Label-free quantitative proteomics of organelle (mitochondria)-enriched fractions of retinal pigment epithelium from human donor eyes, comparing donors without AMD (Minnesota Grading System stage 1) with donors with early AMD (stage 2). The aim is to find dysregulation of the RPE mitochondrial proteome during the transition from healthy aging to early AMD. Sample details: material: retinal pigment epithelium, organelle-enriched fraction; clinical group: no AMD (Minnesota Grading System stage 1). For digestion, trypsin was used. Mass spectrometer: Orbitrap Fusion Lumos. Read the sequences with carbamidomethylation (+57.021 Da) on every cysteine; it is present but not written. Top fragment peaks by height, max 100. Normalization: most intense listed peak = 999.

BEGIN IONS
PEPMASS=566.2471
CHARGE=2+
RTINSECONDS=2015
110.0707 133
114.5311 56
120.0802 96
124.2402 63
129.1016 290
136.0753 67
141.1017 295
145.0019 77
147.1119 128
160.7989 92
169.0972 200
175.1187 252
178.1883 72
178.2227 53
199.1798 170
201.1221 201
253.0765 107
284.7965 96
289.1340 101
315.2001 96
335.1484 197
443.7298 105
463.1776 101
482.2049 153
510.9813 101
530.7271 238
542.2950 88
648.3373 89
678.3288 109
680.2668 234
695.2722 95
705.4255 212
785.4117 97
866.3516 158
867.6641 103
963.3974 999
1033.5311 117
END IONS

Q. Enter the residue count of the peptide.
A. 9 residues long.

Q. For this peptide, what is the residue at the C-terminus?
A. Arginine, written R.

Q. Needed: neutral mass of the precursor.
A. Taking the proton mass 1.00728 off the m/z and then multiplying by 2 gives 1130.480 Da.

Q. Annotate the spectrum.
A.
  175.1187 y1+ +R
  335.1484 y2+ +C
  680.2668 y5+ +TED
  866.3516 y6+ +W
  963.3974 y7+ +P
  482.2049 y7++
  530.7271 y8++ +P
  169.0972 b2+ +AP
  141.1017 a2+

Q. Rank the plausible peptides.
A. APPWTEDCR
Confidence: almost certain

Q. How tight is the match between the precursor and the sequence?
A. Theory gives m/z 566.2480; the error is then -1.6 ppm.